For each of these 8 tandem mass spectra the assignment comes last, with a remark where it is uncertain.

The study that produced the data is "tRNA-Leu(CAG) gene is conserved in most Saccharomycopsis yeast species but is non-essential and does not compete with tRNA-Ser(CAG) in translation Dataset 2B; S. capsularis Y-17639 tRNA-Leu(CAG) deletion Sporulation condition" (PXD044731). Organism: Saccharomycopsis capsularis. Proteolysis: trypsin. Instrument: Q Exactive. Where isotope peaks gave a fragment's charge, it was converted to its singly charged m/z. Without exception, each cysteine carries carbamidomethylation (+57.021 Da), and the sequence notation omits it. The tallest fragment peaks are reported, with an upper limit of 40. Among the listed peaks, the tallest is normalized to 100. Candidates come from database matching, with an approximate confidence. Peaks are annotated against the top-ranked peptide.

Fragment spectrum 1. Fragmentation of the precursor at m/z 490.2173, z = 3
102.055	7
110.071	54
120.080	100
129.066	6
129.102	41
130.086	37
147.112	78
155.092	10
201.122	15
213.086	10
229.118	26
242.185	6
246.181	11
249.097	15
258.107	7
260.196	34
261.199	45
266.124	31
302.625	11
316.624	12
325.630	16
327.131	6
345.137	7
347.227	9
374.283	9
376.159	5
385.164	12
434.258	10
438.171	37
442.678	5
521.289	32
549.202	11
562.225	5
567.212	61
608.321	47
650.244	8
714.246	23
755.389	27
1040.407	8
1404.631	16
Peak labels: none
Ranked matches: no confident match

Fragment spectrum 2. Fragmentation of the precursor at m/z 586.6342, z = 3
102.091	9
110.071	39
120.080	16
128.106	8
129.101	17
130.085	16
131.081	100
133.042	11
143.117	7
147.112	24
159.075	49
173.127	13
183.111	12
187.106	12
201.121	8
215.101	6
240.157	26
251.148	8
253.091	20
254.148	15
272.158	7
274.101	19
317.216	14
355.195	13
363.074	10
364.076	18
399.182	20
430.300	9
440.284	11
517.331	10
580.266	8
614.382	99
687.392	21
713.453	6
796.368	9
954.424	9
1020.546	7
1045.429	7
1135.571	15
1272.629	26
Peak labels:
147.112  y1
317.216  y3
430.300  y4
517.331  y5
614.382  y6
713.453  y7
1020.546  y9
1135.571  y10
1272.629  y11
159.075  b2
274.101  b3
1045.429  b9
129.101  y1-18
130.085  y1-17
131.081  a2
173.127  SL-28 internal
183.111  SL-18 internal
187.106  DV-28 internal
201.121  SL internal
215.101  DV internal
251.148  IH internal
253.091  HD internal
355.195  PSLG internal
110.071  imm H
120.080  imm F
133.042  imm C(cam)
Ranked matches:
- SADVIHDFCVPSLGLK (confidence 99%)
Calculated mass: 1756.8818 Da
Matched intensity: 76%

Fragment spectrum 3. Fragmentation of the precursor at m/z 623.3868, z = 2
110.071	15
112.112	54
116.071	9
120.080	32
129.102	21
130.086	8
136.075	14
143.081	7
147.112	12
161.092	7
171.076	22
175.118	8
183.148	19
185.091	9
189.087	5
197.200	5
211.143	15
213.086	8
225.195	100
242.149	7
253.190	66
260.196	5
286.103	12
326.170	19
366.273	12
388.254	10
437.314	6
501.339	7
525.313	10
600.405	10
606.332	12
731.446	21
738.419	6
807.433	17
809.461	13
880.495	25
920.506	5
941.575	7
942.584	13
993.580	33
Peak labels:
147.112  y1
388.254  y4
525.313  y5
738.419  y7
809.461  y8
880.495  y9
993.580  y10
253.190  b2
366.273  b3
437.314  b4
129.102  y1-18
130.086  y1-17
112.112  a1
225.195  a2
143.081  AA internal
242.149  LGA internal
110.071  imm H
Ranked matches:
- [+26.0157]-LLLAANVHLGAK (confidence 75%)

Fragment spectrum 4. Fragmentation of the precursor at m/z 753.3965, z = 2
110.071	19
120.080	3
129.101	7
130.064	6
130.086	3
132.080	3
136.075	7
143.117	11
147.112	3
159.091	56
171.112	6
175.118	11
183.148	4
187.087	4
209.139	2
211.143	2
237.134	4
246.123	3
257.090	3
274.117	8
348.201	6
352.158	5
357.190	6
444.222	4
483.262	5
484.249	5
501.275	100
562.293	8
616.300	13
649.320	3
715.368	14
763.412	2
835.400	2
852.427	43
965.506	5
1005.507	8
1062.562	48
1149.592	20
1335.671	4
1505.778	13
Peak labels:
501.275  y4
616.300  y5
715.368  y6
852.427  y7
965.506  y8
483.262  y8^2
1062.562  y9
1149.592  y10
1335.671  y11
171.112  b2
357.190  b3
444.222  b4
1005.507  b9
484.249  y4-17
835.400  y7-17
143.117  a2
1505.778  parent
183.148  PL-28 internal
209.139  HV-28 internal
211.143  PL internal
237.134  HV internal
246.123  WS-28 internal
274.117  WS internal
348.201  PLH internal
352.158  HVD internal
562.293  PLHVD internal
110.071  imm H
159.091  imm W
Ranked matches:
- GIWSPLHVDPSQR[+14.0157] (confidence 30%)

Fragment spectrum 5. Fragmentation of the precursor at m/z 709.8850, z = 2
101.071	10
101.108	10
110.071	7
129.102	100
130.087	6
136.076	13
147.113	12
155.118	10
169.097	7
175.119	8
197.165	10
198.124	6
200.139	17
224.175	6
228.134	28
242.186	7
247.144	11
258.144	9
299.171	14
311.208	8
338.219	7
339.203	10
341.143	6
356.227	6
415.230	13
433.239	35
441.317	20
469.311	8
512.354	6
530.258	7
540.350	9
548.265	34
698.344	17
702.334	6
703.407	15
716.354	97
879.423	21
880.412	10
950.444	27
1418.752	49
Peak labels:
147.113  y1
433.239  y4
548.265  y5
716.354  y7
879.423  y8
950.444  y9
242.186  b2
356.227  b3
469.311  b4
540.350  b5
703.407  b6
129.102  y1-18
130.087  y1-17
258.144  y2-17
415.230  y4-18
530.258  y5-18
698.344  y7-18
224.175  b2-18
338.219  b3-18
339.203  b3-17
101.108  a1
441.317  a4
512.354  a5
1418.752  parent
169.097  PA internal
200.139  LN-28 internal
228.134  LN internal
299.171  NIA internal
341.143  PAN[+0.9840]G internal
101.071  imm Q
136.076  imm Y
Ranked matches:
- KLNIAYPAN[+0.9840]GTQK (confidence 99%)
Calculated mass: 1417.7565 Da
Matched intensity: 89%

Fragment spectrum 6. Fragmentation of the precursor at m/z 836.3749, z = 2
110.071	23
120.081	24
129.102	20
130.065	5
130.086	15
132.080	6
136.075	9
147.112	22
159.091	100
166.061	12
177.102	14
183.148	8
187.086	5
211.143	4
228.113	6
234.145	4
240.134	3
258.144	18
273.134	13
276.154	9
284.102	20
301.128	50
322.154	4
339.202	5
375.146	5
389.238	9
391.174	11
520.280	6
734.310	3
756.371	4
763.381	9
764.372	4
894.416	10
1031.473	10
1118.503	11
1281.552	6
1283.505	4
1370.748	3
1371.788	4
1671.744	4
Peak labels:
147.112  y1
276.154  y2
389.238  y3
520.280  y4
763.381  y6
894.416  y7
1031.473  y8
1118.503  y9
391.174  b3
1283.505  b10
129.102  y1-18
130.086  y1-17
258.144  y2-18
187.086  b2-18
177.102  a2
1671.744  parent
375.146  MGW internal
110.071  imm H
120.081  imm F
136.075  imm Y
159.091  imm W
Ranked matches:
- GFWYSHMGWMLEK (confidence 99%)
Calculated mass: 1670.7374 Da
Matched intensity: 67%

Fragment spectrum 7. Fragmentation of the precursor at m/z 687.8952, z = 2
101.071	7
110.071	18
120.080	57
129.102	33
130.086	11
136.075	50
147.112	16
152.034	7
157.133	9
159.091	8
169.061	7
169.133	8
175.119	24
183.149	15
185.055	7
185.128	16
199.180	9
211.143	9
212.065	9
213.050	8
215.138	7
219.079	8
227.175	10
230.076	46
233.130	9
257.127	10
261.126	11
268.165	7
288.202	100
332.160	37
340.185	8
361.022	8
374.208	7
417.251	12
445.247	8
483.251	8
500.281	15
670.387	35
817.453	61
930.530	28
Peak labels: none
Ranked matches: no peptide assigned

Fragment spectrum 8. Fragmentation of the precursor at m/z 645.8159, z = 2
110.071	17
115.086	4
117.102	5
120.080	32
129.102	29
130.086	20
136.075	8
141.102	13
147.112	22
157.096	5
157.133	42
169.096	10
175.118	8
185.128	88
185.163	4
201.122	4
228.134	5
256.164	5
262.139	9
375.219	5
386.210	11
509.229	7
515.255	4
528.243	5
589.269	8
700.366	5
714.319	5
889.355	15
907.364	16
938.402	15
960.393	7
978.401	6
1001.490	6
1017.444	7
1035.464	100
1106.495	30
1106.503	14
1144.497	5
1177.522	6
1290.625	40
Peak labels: none
Ranked matches: no peptide assigned